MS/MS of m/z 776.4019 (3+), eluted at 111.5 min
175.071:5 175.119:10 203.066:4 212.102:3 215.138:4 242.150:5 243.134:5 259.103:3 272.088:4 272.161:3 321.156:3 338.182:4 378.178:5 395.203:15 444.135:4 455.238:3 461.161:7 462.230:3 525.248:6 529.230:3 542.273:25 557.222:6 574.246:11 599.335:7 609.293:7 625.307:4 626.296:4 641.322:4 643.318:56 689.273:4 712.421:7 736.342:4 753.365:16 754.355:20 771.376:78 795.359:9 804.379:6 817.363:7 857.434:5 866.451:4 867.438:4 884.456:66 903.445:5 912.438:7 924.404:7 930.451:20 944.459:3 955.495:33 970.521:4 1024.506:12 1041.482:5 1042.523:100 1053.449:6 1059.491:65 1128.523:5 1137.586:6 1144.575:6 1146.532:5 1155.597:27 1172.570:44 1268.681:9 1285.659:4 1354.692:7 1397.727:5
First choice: DSSGNIDKLELLSALQTFGYR
Est. probability: 0.99
Mods: none
Molecular formula: C102H163N27O35
Calculated monoisotopic mass: 2326.1805 Da
Precursor error: +1.5 ppm
Intensity explained: 88%
Precursor neutral mass: 2326.184 Da
Order not shown by the fragments: D1-S2, S3-N5
Interpreted peaks:
175.119 y1
338.182 y2
395.203 y3
542.273 y4
643.318 y5
771.376 y6
884.456 y7
955.495 y8
1042.523 y9
1155.597 y10
1268.681 y11
1397.727 y12
203.066 b2
461.161 b5
574.246 b6
689.273 b7
817.363 b8
930.451 b9
1059.491 b10
1172.570 b11
1285.659 b12
321.156 y2-NH3
378.178 y3-NH3
525.248 y4-NH3
625.307 y5-H2O
626.296 y5-NH3
753.365 y6-H2O
754.355 y6-NH3
866.451 y7-H2O
867.438 y7-NH3
1024.506 y9-H2O
1137.586 y10-H2O
272.088 b3-H2O
444.135 b5-NH3
557.222 b6-NH3
912.438 b9-H2O
1041.482 b10-H2O
1354.692 b13-H2O
175.071 a2
1144.575 a11
215.138 int LE-CO
242.150 int LQ
243.134 int LE
259.103 int SGN
272.161 int LSA
Further peaks fit a co-eluting peptide: AFVHWYVGEGMEEGEFSEAR, charge 3, m/z 777.34; its peaks: b4 455.238, y4 462.230, y5 609.293, b5 641.322, y7 795.359, b6 804.379, b7 903.445, y8 924.404, y9 1053.449, b10 1146.532

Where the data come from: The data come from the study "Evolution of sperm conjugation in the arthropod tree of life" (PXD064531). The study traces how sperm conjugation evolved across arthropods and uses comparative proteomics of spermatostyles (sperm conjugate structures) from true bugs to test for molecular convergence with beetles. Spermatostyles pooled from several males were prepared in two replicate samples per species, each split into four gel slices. Recorded for this sample: organism: Cuerna striata; material: spermatostyles (pooled from several males); extract: SDS-PAGE gel slice, in-gel tryptic digest; fraction: gel slice 3. Digestion enzyme: trypsin. The instrument was Orbitrap Fusion Lumos.